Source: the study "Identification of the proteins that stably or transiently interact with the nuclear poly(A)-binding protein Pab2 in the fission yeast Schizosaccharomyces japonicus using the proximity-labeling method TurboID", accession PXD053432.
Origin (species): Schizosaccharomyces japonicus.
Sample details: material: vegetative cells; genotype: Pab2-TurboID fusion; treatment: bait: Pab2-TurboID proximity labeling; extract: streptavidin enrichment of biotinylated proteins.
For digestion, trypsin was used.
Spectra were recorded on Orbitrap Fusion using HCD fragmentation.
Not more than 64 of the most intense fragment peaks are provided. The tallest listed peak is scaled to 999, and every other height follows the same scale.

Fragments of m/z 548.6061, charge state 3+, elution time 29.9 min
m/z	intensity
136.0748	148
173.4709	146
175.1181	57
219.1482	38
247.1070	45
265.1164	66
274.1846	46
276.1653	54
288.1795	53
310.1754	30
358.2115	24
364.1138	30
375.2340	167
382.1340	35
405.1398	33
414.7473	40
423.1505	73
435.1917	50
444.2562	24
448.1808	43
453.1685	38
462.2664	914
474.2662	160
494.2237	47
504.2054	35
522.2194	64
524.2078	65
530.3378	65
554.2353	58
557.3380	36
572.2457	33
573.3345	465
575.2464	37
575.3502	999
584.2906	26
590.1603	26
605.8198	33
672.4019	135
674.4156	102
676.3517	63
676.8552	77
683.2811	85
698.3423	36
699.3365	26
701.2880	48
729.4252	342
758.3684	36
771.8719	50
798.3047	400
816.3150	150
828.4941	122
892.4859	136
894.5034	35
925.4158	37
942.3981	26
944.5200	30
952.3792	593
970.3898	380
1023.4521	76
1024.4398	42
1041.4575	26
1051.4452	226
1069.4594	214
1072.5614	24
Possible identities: {"EYAAHEDPGVLSVTR": 0.99}
Mods: none
Elemental formula: C71H110N20O25
Calculated mass: 1642.7951 Da
Error: +0.8 ppm
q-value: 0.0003
From protein: Transaldolase (tal1, B6K6D4)
Protein positions: 194-208
Peak labels: {"imm(Y)": 136.0748, "y1": 175.1181, "a2": 265.1164, "y2": 276.1653, "y5++": 288.1795, "y3-NH3": 358.2115, "y3": 375.2340, "HED internal": 382.1340, "y8++": 414.7473, "b4": 435.1917, "y4-H2O": 444.2562, "b8-H2O++": 448.1808, "y4": 462.2664, "b5-H2O": 554.2353, "y5-H2O": 557.3380, "b5": 572.2457, "y5": 575.3502, "y6": 674.4156, "y13++": 676.3517, "y13++ iso1": 676.8552, "b6-H2O": 683.2811, "b6": 701.2880, "b7-H2O": 798.3047, "b7": 816.3150, "y8": 828.4941, "a9": 942.3981, "b9-H2O": 952.3792, "b9": 970.3898, "a10": 1041.4575, "b10-H2O": 1051.4452, "b10": 1069.4594, "y10": 1072.5614}